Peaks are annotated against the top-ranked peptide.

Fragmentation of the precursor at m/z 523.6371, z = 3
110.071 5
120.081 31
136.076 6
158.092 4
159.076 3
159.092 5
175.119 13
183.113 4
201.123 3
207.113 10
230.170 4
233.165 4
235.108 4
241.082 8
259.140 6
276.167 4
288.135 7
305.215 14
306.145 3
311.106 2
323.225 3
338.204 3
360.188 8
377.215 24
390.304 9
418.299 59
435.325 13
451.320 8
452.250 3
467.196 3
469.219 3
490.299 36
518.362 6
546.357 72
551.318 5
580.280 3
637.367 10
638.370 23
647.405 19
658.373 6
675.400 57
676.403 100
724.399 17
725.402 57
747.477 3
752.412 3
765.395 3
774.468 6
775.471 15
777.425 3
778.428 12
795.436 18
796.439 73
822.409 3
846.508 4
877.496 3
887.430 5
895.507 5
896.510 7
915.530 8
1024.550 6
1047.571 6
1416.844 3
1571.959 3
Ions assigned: 175.12 [y1] | 276.17 [y2] | 377.22 [y3] | 490.30 [y4] | 637.37 [y5] | 724.40 [y6] | 795.44 [y7] | 418.30 [b1] | 546.36 [b2] | 675.40 [b3] | 774.47 [b4] | 158.09 [y1-NH3] | 259.14 [y2-NH3] | 360.19 [y3-NH3] | 777.43 [y7-H2O] | 658.37 [b3-NH3] | 390.30 [a1] | 518.36 [a2] | 647.41 [a3] | 159.08 [internal AS] | 207.11 [internal SF-CO] | 235.11 [internal SF] | 288.14 [internal ASF-H2O] | 306.15 [internal ASF] | 120.08 [immonium F] | 305.22 [cleaved tag]
Leading candidate: (+304.21)-LQEVASFITTR
How sure: confident, 99%
Modified residues: a TMTpro tag on the N-terminus
Molecular formula: C64[13C]7H118N16[15N]2O21
Mass error: +0.0 ppm
Explained intensity: 51%
Bond coverage: 10 of 10
Protein match: Thiamine-triphosphatase (Thtpa, Q8CGV7)
Position in protein: 115-125
Protein's organism: Rattus norvegicus
Precursor neutral mass: 1567.889 Da
Residues the ladder does not order: none

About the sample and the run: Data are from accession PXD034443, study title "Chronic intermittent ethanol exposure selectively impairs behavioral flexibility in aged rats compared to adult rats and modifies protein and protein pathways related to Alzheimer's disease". Taxon: Rattus norvegicus. Sample details: material: hippocampus; time: young adult (8 weeks old at start); tmt mix: ethanol gavage and water gavage rats; fraction: 14. The protease used was trypsin. Spectra from Q Exactive HF.